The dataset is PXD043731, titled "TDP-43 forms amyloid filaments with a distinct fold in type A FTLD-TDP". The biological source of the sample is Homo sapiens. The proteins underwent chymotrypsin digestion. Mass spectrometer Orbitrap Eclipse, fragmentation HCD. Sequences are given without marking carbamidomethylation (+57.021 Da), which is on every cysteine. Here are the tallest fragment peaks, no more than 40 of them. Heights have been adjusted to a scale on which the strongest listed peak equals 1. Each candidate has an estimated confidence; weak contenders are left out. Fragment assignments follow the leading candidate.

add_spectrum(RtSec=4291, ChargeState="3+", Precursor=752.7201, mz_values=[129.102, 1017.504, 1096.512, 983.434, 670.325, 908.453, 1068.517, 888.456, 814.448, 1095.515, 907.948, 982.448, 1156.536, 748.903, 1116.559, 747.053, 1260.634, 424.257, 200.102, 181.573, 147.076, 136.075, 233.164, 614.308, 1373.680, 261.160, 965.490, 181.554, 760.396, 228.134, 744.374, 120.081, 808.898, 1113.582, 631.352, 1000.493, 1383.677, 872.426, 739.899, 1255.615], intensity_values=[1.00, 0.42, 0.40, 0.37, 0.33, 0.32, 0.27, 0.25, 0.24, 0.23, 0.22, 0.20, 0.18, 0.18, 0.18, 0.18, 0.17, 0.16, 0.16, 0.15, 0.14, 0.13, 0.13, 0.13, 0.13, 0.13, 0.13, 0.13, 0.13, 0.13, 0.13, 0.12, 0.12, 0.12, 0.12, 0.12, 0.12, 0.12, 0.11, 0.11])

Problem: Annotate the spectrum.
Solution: [(147.076, "y(1) +Q"), (631.352, "y(5)"), (760.396, "y(6) +E"), (888.456, "y(7) +Q"), (1017.504, "y(8) +E"), (1116.559, "y(9) +V"), (1373.680, "y(11) +EQ"), (872.426, "y(14) 2+ +QLE"), (907.948, "y(15) 2+ +A"), (614.308, "y(10)-NH3 2+"), (424.257, "b(4)-H2O"), (747.053, "parent-NH3 3+"), (908.453, "y(15) 2+ M+1")]

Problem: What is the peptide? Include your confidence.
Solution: EAKIAQLEEQVEQEAREKQ - 99%

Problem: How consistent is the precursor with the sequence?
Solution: The error is -0.4 ppm relative to the theoretical m/z of 752.7204.

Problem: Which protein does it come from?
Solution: Myosin-11 (MYH11, P35749), residues 1820 to 1838.